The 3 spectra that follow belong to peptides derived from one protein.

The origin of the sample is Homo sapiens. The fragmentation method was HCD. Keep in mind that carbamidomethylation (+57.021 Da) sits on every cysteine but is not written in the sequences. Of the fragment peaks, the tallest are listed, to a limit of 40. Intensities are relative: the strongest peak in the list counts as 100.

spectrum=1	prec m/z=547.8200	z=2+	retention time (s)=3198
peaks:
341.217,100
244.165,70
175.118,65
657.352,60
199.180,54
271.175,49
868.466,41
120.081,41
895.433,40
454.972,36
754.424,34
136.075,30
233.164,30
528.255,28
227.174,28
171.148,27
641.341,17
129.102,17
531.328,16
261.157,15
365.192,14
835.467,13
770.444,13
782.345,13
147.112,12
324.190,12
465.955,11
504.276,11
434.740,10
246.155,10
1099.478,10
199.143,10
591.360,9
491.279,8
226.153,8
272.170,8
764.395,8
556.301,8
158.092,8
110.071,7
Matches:
1) LLNLHYPPK [99%]
Ion assignments:
- y1, 147.112
- y2, 244.165
- y4, 504.276
- y5, 641.341
- y7, 868.466
- y7^2+, 434.740
- y8^2+, 491.279
- b2, 227.174
- b3, 341.217
- b5, 591.360
- b6, 754.424
- y1-H2O, 129.102
- y2-H2O, 226.153
- b3-NH3, 324.190
- a2, 199.180
- int(NLH), 365.192
- int(NLHY), 528.255
- immonium H, 110.071
- immonium Y, 136.075

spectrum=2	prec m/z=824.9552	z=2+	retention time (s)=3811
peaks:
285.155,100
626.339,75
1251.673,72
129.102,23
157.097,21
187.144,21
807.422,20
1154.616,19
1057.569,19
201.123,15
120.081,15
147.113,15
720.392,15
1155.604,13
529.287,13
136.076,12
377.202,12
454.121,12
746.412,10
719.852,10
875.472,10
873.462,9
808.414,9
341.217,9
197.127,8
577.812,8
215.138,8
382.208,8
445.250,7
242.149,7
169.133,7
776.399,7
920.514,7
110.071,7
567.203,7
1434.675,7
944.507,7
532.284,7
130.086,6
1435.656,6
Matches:
1) GVQLPPHLSPFVTEK [99%]
Ion assignments:
- y1, 147.113
- y3, 377.202
- y6, 720.392
- y7, 807.422
- y8, 920.514
- y9, 1057.569
- y9^2+, 529.287
- y10, 1154.616
- y10^2+, 577.812
- y11, 1251.673
- y11^2+, 626.339
- b2, 157.097
- b3, 285.155
- y1-NH3, 130.086
- a2, 129.102
- int(LS), 201.123
- int(QL), 242.149
- int(VQL), 341.217
- int(PPHLS), 532.284
- immonium H, 110.071
- immonium F, 120.081

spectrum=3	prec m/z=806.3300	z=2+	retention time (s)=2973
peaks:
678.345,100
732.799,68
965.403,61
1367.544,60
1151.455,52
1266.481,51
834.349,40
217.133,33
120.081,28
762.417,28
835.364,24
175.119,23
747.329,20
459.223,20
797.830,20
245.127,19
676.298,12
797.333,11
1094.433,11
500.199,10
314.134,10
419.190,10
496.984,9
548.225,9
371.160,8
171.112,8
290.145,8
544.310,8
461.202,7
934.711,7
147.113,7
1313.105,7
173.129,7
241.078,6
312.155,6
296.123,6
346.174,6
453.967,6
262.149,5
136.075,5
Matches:
1) FPTDGEMSAQEEDR [99%]
Ion assignments:
- y1, 175.119
- y2, 290.145
- y3, 419.190
- y4, 548.225
- y5, 676.298
- y6, 747.329
- y7, 834.349
- y8, 965.403
- y9, 1094.433
- y10, 1151.455
- y11, 1266.481
- y12, 1367.544
- y13^2+, 732.799
- b2, 245.127
- b3, 346.174
- b4, 461.202
- a2, 217.133
- p-H2O^2+, 797.333
- p-NH3^2+, 797.830
- int(PTD-H2O), 296.123
- int(PTD), 314.134
- int(PTDGE), 500.199
- immonium F, 120.081

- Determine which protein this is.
  Pescadillo homolog (PES1, O00541).

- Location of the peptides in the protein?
  LLNLHYPPK (241-249), FPTDGEMSAQEEDR (300-313), GVQLPPHLSPFVTEK (416-430).

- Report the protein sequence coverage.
  In residues: 38 of 588, or 6%.